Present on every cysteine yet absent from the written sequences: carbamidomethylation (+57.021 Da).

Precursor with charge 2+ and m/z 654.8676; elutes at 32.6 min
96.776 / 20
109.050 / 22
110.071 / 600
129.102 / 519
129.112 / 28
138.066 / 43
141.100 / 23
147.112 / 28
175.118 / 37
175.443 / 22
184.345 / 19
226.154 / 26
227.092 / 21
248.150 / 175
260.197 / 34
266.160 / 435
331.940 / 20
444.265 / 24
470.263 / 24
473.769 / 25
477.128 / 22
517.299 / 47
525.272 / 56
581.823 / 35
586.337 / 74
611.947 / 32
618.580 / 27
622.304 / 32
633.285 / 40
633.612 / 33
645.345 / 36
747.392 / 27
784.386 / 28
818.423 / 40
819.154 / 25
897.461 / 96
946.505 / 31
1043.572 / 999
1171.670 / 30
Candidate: HKPKATEEQLK
Estimated confidence: 0.99
Modifications: none
Molecular formula: C57H97N17O18
Matched intensity: 83%
Backbone bonds with an ion: 8 of 10
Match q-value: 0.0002
Protein match: Albumin (ALB, P02769)
Taxon: Bos taurus
Peak assignments: y9 1043.572 | imm. H 110.071 | y1-H2O 129.102 | b2 266.160 | b2-H2O 248.150 | y10^2 586.337 | b9^2 525.272 | y4 517.299 | y7 818.423 | b10^2 581.823 | y2 260.197 | y8 946.505 | y10 1171.670 | y1 147.112 | y6 747.392 | KP internal 226.154 | y8^2 473.769

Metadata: Species listed for the study: Homo sapiens and Mus musculus. Peptides were produced with trypsin as the protease. Tandem mass spectra were obtained on Q Exactive.